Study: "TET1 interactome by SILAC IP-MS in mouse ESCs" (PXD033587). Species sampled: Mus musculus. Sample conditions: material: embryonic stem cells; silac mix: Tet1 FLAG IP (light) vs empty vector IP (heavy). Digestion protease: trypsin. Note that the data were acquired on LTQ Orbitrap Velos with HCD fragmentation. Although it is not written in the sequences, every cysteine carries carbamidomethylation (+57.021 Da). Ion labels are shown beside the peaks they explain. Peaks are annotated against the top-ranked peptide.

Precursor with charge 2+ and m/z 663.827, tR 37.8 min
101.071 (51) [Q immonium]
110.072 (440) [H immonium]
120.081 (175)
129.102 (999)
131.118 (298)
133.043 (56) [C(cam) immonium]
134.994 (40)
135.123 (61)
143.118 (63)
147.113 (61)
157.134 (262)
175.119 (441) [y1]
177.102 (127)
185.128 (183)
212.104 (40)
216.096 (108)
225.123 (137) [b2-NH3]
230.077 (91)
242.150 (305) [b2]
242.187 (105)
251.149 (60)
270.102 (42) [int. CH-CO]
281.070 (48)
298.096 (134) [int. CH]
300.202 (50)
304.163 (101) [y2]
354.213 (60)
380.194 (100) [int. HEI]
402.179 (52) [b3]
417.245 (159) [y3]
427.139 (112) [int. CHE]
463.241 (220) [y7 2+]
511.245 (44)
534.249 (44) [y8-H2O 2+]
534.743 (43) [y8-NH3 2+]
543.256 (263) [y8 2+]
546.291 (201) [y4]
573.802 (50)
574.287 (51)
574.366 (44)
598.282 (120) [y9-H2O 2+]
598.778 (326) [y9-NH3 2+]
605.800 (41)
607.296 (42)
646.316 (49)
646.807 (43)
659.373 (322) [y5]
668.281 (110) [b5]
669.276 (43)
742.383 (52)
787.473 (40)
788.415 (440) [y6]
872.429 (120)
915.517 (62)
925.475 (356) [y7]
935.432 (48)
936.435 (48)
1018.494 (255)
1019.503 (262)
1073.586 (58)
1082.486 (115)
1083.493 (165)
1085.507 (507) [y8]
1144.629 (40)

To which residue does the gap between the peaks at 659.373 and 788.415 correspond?
Delta = 129.042; match: glutamate (E) (residue mass 129.043).

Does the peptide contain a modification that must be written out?
The answer is no.

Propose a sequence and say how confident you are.
LQCHEIELER (prob. 0.99)

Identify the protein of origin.
Rho GTPase-activating protein 42 (Arhgap42, B2RQE8), residues 22 to 31.

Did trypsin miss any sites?
None present.

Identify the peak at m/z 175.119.
At m/z 175.119 the ion is y1, which denotes the last residue (R), charge 1+.

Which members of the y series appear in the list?
y1, y2, y3, y4, y5, y6, y7 and y8.